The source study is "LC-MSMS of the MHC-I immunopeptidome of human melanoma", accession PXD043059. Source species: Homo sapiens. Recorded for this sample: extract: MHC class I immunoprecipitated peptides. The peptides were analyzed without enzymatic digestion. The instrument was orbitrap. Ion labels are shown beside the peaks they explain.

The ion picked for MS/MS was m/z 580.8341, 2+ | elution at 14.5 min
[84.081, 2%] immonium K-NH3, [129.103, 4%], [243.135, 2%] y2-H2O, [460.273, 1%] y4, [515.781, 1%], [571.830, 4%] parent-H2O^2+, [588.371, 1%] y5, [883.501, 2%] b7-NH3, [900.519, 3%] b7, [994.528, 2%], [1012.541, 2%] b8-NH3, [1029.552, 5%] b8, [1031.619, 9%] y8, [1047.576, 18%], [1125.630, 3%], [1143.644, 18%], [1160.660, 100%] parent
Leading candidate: EMRRKAKEL
Conf.: firm
Modifications: none | Monoisotopic mass: 1159.6496 Da | Precursor error: +3.5 ppm | Bonds covered: 5 of 8 | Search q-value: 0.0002 | Protein match: Coatomer subunit delta (ARCN1, P48444) | Species: Homo sapiens | Neutral mass: 1159.654 Da | Order taken from the database: M2-R4, A6-K7